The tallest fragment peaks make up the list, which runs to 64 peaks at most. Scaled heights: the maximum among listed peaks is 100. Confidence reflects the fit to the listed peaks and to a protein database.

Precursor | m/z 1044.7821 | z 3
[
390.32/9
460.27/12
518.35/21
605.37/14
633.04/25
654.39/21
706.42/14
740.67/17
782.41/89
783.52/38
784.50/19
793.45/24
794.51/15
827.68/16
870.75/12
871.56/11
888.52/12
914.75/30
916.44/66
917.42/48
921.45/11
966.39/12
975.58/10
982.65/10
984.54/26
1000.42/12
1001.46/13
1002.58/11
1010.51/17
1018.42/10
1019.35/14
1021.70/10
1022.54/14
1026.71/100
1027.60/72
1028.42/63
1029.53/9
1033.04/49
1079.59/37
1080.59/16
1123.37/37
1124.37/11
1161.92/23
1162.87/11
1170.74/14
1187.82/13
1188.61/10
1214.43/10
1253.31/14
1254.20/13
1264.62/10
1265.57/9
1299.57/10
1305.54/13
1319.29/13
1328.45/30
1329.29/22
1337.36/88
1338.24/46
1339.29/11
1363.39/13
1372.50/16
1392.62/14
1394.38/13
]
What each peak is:
- 390.32: y3 +TNR
- 518.35: y5 +GA
- 605.37: y6 +S
- 706.42: y7 +T
- 793.45: y8 +S
- 921.45: y9 +Q
- 1022.54: y10 +T
- 1079.59: y11 +G
- 1264.62: y13 +GQ
- 633.04: y13²⁺
- 914.75: y19²⁺
- 1123.37: y23²⁺
- 1187.82: y24²⁺ +E
- 1253.31: y25²⁺ +M
- 1337.36: y27²⁺ +PA
- 460.27: b5
- 888.52: b9
- 975.58: b10 +S
- 1305.54: b13 +SDQ
- 1170.74: b24²⁺
- 1214.43: b25²⁺ +S
- 1372.50: b29²⁺
- 740.67: y15²⁺ or b15²⁺
- 827.68: y17²⁺ or b17²⁺
- 1392.62: y14 or b14
- 794.51: y8 isotope
- 1080.59: y11 isotope
- 1265.57: y13 isotope
Assignment: TTGSLPAMESSDQSSSSSQGQGTQSTSGATNR, probability 90%
Chemical formula: C119H198N40O57S | Calculated mass: 3131.3545 Da | Precursor error: -9.6 ppm | Matched intensity: 36% | Bond coverage: 15 of 31 | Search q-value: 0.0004 | Measured neutral mass: 3131.324 Da | Stretches of unproven order: T1-L5, P6-A7, S11-Q13, S14-Q19, G20-Q21, G28-A29, T30-R32

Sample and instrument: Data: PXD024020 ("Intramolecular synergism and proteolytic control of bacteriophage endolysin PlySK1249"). The study covers Streptococcus agalactiae FSL S3-026 and Streptococcus dysgalactiae subsp. equisimilis SK1249. The study examines how the multidomain architecture of the Streptococcus dysgalactiae phage endolysin PlySK1249 (amidase, LysM binding and CHAP endopeptidase domains) contributes to lysis and how host cell wall proteases cleave it. LC-MS/MS was used for three purposes: peptidoglycan digests from the full enzyme and truncated constructs, gel bands of proteolysed endolysin, and size-exclusion fractions of a cell wall protein extract, to identify the proteases. Enzymatic digestion was performed using trypsin. Fragment masses are of low resolution, good to about 0.5 m/z.